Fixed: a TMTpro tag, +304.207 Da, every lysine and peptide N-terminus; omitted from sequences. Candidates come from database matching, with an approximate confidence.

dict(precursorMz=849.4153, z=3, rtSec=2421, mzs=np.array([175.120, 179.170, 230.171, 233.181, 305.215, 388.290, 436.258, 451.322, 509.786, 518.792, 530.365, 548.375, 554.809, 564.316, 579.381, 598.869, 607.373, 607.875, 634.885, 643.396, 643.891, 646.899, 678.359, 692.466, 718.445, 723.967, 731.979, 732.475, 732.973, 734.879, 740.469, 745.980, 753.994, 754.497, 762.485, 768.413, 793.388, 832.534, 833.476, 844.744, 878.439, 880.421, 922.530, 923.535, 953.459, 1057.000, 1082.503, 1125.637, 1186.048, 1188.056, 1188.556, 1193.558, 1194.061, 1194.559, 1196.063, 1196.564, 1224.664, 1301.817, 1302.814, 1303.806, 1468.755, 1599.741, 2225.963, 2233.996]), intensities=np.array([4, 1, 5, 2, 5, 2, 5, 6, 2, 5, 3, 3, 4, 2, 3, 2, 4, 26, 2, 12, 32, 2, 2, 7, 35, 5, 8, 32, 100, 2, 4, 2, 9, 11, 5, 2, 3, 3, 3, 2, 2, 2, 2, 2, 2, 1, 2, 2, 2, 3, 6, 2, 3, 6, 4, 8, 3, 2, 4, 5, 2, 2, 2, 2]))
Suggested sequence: MQNDSAENETAEGEEKR (90%)
Molecular formula: C90[13C]14H170N26[15N]4O41S
Theoretical neutral mass: 2545.2212 Da
Mass error: +1.1 ppm
Intensity explained: 6%
Bond coverage: 7 of 16
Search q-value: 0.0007
Source protein: Caldesmon 1 (Cald1, E9QA15)
Taxon: Mus musculus
Measured neutral mass: 2545.224 Da
Order not shown by the fragments: A6-E12, G13-K16
Fragment annotation: y1 175.120; y5 922.530; b1 436.258; b2 564.316; b3 678.359; b4 793.388; b5 880.421; cleaved tag 305.215

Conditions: Sample from Mus musculus. Tissue fractions separated on short gels, in-gel trypsin digestion, TMT 18-plex labelling, pooling, basic pH RP offline fractionation, then nano C18 RP LC-MS/MS (90 min) on Orbitrap Exploris 480 in data-dependent HCD mode. Conditions of this sample: run type: fraction series; material: cerebellum; fraction: 30. The digestion used trypsin. How were the spectra acquired? On Orbitrap Exploris 480, using HCD.